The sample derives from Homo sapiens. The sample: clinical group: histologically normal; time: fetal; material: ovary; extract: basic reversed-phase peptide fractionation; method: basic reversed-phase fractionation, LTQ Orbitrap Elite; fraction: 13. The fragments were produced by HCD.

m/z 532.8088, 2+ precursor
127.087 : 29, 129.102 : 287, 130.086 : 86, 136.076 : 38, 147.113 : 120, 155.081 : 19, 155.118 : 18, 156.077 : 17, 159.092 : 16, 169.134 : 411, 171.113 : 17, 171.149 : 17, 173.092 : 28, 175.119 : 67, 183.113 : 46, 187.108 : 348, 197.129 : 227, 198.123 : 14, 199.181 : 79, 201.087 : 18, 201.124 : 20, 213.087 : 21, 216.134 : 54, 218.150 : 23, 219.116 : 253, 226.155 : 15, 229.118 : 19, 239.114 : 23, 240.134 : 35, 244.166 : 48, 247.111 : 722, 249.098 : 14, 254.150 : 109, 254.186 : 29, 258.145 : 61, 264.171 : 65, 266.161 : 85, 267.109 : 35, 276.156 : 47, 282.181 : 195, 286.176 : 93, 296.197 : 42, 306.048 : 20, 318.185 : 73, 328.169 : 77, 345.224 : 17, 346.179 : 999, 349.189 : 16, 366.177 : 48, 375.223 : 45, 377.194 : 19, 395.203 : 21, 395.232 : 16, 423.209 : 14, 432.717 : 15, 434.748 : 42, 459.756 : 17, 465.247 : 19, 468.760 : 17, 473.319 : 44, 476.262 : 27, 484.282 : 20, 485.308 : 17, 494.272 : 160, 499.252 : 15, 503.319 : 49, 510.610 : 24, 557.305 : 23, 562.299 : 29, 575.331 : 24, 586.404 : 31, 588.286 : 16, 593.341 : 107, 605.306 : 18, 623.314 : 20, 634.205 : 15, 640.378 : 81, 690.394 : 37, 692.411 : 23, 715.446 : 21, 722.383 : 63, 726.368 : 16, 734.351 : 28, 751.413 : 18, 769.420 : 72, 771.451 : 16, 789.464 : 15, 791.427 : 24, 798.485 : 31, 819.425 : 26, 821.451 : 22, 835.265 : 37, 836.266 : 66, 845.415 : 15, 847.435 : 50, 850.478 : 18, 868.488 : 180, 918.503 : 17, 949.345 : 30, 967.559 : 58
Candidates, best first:
- PVVEHKVEK (prob. 0.99)
Formula: C48H81N13O14 | Calculated monoisotopic mass: 1063.6026 Da | Precursor mass error: +0.4 ppm | Explained intensity: 33% | Bonds covered: 8 of 8 | Measured neutral mass: 1063.603 Da
Annotation:
- 169.134: a2
- 129.102: y1-H2O
- 197.129: b2
- 868.488: y7
- 494.272: internal-VEHK
- 147.113: y1
- 130.086: y1-NH3
- 640.378: y5
- 769.420: y6
- 258.145: y2-H2O
- 967.559: y8
- 503.319: y4
- 366.177: internal-VEH
- 276.156: y2
- 375.223: y3
- 434.748: y7++
- 296.197: b3
- 690.394: b6
- 562.299: b5
- 395.203: internal-EHK
- 484.282: y8++
- 377.194: internal-EHK-H2O
- 465.247: internal-VVEH
- 751.413: y6-H2O
- 850.478: y7-H2O
- 485.308: y4-H2O
- 918.503: b8
- 459.756: b8++
- 395.232: b7++
- 771.451: b7-H2O
- 789.464: b7